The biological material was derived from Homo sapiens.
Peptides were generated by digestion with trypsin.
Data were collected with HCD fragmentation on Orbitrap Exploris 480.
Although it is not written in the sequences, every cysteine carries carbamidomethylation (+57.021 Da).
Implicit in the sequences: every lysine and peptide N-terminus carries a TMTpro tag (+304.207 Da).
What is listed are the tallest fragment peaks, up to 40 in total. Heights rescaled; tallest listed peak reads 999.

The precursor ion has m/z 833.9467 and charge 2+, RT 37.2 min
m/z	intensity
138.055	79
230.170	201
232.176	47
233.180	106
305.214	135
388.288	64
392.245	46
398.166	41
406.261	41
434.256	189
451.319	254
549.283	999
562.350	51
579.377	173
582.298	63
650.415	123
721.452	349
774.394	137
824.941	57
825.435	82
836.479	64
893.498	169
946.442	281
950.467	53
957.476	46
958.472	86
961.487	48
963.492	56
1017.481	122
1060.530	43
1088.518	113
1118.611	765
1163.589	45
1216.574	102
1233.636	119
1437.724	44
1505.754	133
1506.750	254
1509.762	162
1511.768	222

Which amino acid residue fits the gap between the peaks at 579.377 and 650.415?
The peaks are 71.038 apart, matching alanine (A) with residue mass 71.037.

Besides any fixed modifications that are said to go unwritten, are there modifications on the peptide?
No.

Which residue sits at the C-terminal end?
Lysine, K.

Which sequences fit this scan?
1. EDPQGDAAQK - 99%

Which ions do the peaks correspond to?
305.214 is intact tag, 398.166 is int. DPQG, 406.261 is a1, 434.256 is b1, 451.319 is y1, 549.283 is b2, 562.350 is y2-NH3, 579.377 is y2, 650.415 is y3, 721.452 is y4, 774.394 is b4, 824.941 is precursor-H2O++, 825.435 is precursor-NH3++, 836.479 is y5, 893.498 is y6, 946.442 is b6, 1017.481 is b7, 1088.518 is b8, 1118.611 is y8, 1216.574 is b9, 1233.636 is y9

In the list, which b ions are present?
b1, b2, b4, b6, b7, b8 and b9.

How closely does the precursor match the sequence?
Taking 833.9482 as the calculated m/z, the error equals -1.8 ppm.